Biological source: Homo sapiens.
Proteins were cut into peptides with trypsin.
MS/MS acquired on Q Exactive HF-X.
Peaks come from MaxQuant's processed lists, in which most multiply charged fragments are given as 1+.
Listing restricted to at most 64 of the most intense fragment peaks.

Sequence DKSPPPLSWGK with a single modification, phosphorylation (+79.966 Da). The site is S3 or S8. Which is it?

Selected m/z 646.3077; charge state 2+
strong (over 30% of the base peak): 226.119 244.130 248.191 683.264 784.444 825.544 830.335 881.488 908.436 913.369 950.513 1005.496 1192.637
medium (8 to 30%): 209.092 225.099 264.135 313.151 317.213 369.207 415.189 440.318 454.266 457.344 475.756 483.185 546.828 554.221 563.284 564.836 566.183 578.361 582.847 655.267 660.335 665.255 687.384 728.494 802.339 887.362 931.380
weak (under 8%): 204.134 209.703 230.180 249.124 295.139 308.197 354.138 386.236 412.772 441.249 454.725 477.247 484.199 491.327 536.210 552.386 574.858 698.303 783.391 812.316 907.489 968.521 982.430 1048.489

With the modification at S3, the peptide reads DKS[Phospho]PPPLSWGK. Fits S3, not S8: y4 at 477.247, y6 at 687.384 and y8 at 881.488.

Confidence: high
Peak assignments: y2 204.134, b2-H2O 226.119, b2 244.130, int PPL 308.197, b3-H3PO4 313.151, y8++ 441.249, y9-H3PO4++ 475.756, y4 477.247, y6 687.384, y8 881.488, y9-H3PO4 950.513, y9 1048.489